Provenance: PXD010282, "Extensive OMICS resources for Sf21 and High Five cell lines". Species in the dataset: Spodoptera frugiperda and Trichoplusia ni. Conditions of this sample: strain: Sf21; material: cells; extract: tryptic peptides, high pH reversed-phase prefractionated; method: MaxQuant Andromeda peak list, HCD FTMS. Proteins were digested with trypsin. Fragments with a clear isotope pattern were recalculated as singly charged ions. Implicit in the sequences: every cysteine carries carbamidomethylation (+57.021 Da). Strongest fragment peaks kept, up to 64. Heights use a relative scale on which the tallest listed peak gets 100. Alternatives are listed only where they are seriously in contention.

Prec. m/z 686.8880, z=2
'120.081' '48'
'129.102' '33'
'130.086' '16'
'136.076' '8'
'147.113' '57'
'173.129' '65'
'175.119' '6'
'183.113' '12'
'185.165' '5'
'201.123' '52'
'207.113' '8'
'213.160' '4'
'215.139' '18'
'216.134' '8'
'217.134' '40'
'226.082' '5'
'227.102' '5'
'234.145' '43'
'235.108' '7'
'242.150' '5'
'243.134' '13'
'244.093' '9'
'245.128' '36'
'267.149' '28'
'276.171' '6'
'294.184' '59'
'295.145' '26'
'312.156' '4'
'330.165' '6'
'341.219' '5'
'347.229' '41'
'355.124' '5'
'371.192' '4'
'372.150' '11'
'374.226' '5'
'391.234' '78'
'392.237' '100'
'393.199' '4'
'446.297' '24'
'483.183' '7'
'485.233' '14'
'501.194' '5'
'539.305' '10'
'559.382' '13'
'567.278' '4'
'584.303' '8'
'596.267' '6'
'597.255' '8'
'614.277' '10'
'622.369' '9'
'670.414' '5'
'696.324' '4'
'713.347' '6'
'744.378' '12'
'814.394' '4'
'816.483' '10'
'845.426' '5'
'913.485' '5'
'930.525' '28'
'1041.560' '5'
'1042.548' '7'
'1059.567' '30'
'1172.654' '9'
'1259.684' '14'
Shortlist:
1) ISIENEQLVLSK: confident
Molecular formula: C60H105N15O21 | Error: +0.4 ppm | Explained intensity: 46% | Residues whose order the peaks leave open: E6-Q7
Peaks accounted for: y1-H2O = 129.102; y1-NH3 = 130.086; y1 = 147.113; a2 = 173.129; b2-H2O = 183.113; b2 = 201.123; y2-H2O = 216.134; y2 = 234.145; int. SIE-H2O = 312.156; int. SIE = 330.165; int. QLV = 341.219; y3 = 347.229; int. EQL = 371.192; int. NEQ = 372.150; y4 = 446.297; int. NEQL = 485.233; int. ENEQ = 501.194; y5 = 559.382; y6-NH3 = 670.414; b7 = 814.394; y7 = 816.483; y8 = 930.525; y9-H2O = 1041.560; y9-NH3 = 1042.548; y9 = 1059.567; y10 = 1172.654; y11 = 1259.684